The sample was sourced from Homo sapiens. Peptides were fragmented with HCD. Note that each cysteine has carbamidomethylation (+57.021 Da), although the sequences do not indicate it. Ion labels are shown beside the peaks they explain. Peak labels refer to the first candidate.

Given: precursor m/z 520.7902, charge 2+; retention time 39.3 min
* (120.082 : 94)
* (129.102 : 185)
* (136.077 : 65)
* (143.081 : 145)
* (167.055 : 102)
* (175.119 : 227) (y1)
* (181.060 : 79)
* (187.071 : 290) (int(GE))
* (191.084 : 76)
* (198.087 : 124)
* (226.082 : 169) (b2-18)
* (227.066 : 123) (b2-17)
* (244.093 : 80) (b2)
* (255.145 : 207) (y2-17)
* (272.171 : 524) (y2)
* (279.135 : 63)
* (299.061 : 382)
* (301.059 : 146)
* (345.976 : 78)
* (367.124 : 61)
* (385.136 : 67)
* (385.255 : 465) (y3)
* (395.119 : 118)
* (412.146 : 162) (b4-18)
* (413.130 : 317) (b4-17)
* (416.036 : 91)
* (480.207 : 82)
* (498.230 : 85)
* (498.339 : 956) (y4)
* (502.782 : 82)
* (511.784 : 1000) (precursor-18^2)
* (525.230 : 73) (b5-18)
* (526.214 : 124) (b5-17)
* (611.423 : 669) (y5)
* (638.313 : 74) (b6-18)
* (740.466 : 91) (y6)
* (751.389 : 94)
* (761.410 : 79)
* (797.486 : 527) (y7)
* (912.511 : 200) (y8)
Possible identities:
#1 QDGEILLPR: 0.99
Modifications: none
Chemical formula: C45H77N13O15
Error: -0.3 ppm
Taxon: Homo sapiens
Measured neutral mass: 1039.566 Da
Order taken from the database: none